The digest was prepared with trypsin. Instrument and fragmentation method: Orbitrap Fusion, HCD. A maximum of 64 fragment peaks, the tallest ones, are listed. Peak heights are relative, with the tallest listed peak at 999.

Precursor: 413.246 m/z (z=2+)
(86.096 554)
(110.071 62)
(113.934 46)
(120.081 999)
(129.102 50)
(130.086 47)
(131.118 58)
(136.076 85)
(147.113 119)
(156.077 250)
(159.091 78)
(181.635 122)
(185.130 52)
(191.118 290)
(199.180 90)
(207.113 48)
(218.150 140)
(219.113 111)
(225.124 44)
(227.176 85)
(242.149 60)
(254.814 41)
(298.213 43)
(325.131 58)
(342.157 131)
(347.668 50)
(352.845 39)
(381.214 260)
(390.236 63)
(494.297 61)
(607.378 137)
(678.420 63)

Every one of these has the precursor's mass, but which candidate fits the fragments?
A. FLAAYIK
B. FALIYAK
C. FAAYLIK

Answer: B (FALIYAK).

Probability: 99%
Fragment annotation: 147.113 (y1); 218.150 (y2); 381.214 (y3); 494.297 (y4); 607.378 (y5); 678.420 (y6); 219.113 (b2); 129.102 (y1-H2O); 130.086 (y1-NH3); 191.118 (a2); 185.130 (int. AL); 199.180 (int. LI-CO); 227.176 (int. LI); 298.213 (int. ALI); 390.236 (int. LIY); 86.096 (imm. L/I); 120.081 (imm. F); 136.076 (imm. Y)